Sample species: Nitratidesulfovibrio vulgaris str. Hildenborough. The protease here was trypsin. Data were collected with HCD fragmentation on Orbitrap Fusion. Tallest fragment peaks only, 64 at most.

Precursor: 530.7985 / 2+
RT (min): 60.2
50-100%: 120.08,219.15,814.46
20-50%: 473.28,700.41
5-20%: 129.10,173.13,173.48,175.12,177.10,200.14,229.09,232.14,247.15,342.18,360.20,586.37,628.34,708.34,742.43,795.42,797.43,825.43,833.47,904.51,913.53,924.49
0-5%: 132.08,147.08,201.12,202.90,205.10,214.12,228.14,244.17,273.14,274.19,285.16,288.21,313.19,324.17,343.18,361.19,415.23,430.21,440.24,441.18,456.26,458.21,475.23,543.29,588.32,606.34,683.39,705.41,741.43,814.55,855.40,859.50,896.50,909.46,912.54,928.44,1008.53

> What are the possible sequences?
FVNNLLQGR, high, 99%

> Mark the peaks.
120.08: imm(F); 175.12: y1; 200.14: NL-CO internal; 214.12: VN internal; 219.15: a2; 228.14: NL internal; 229.09: NN internal; 232.14: y2; 247.15: b2; 342.18: NNL internal; 343.18: b3-H2O; 360.20: y3; 361.19: b3; 456.26: y4-NH3; 458.21: b4-NH3; 473.28: y4; 475.23: b4; 586.37: y5; 588.32: b5; 683.39: b6-H2O; 700.41: y6; 797.43: y7-NH3; 814.46: y7; 896.50: y8-NH3; 913.53: y8

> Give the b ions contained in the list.
b2, b3, b4 and b5.